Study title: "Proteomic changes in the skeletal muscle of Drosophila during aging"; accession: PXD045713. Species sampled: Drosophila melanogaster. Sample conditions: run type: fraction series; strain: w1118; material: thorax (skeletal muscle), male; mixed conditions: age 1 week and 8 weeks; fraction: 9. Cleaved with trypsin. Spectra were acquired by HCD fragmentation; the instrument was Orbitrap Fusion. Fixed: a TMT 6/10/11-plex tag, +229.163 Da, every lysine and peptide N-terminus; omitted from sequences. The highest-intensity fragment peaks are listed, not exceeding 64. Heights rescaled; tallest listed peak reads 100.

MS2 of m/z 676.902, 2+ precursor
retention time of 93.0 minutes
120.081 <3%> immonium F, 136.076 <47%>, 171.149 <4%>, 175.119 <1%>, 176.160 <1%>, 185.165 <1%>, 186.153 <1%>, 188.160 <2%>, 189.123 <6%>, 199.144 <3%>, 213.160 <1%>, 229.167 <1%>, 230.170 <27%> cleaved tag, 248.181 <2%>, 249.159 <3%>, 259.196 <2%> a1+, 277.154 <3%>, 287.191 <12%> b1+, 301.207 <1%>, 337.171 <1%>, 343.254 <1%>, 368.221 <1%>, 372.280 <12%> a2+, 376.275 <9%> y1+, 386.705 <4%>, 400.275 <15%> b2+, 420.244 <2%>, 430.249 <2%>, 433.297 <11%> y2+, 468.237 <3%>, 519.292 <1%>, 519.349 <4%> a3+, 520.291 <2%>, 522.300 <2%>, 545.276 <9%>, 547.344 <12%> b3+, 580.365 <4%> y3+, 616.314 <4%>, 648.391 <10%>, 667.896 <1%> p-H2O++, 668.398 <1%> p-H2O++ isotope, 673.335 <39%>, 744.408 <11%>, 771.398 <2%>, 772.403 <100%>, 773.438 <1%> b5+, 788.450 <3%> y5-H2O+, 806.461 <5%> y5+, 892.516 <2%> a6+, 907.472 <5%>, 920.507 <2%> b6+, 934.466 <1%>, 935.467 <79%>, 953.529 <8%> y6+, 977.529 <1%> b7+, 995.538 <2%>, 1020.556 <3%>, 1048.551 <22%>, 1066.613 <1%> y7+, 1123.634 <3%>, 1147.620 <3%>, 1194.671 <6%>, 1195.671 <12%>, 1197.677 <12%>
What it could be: {"GIFEPFGK": 0.99}
PTMs: only the fixed ones
Backbone bonds with an ion: 6 of 7
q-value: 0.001
Species: Drosophila melanogaster
Neutral mass: 1351.789 Da